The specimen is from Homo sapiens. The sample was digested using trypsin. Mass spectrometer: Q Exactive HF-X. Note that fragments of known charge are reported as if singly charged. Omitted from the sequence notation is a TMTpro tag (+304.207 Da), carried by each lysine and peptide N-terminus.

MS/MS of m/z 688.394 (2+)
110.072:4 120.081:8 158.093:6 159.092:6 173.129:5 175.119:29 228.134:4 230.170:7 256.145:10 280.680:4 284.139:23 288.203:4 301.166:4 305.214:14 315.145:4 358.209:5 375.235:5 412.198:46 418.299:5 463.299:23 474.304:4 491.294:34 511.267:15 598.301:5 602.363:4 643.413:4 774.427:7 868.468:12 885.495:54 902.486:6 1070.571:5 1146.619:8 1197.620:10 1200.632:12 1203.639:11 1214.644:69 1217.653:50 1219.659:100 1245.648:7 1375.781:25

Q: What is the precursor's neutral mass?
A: Using (m/z − 1.00728) × 2, the mass is 1374.773 Da.

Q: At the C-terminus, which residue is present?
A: Arginine (R)

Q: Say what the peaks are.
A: y1-NH3 at 158.09; immonium W at 159.09; y1 at 175.12; y2 at 288.20; tag ion at 305.21; y3-NH3 at 358.21; y3 at 375.24; internal PWQ at 412.20; a1 at 463.30; y4 at 474.30; b1 at 491.29; internal PWQV at 511.27; internal PWQVS at 598.30; y5 at 602.36; b3 at 774.43; y7-NH3 at 868.47; y7 at 885.50; b4 at 902.49; b6-H2O at 1070.57; p at 1375.78

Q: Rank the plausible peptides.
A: WPWQVSLR
Estimated confidence: near certain

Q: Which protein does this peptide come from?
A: Tryptase beta-2 (TPSB2, P20231), residues 42 to 49; number of other genes with the same peptide: 8.

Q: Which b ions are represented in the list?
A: b1, b3 and b4.

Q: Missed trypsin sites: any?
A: Missed sites: 0.